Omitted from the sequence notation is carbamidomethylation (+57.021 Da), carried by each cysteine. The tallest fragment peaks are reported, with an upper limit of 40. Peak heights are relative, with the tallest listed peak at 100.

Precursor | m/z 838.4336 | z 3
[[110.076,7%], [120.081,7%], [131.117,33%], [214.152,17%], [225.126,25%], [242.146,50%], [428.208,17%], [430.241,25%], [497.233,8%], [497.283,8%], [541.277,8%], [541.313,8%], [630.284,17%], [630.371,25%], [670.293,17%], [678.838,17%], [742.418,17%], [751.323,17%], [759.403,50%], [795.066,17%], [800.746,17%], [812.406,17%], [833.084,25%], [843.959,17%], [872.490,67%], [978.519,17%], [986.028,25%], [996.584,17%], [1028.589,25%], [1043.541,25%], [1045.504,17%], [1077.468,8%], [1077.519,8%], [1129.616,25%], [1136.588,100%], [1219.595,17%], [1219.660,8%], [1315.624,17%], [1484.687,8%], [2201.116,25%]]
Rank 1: LQADDDGISDRVVTGVLESLPASR (confidence 90%)
Chemical formula: C105H177N31O40
Theoretical neutral mass: 2512.2769 Da
Precursor mass error: +0.8 ppm
Order not shown by the fragments: L1-Q2, D6-V13, G15-V16, E18-L20, P21-R24
Ion assignments:
1136.588,y22++
872.490,y8
242.146,b2
759.403,y7
986.028,y19++
225.126,b2-NH3
430.241,y4
1028.589,y10
1043.541,y20++
1129.616,y11
2201.116,y21
214.152,a2
428.208,b4
812.406,b16-H2O++

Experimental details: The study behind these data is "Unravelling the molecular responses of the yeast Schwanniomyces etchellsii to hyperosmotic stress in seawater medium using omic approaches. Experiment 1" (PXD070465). Recorded for this sample: organism: Schwanniomyces etchellsii; strain: CECT 11406; material: yeast cells. Proteolysis: trypsin. Which instrument? TripleTOF 6600+.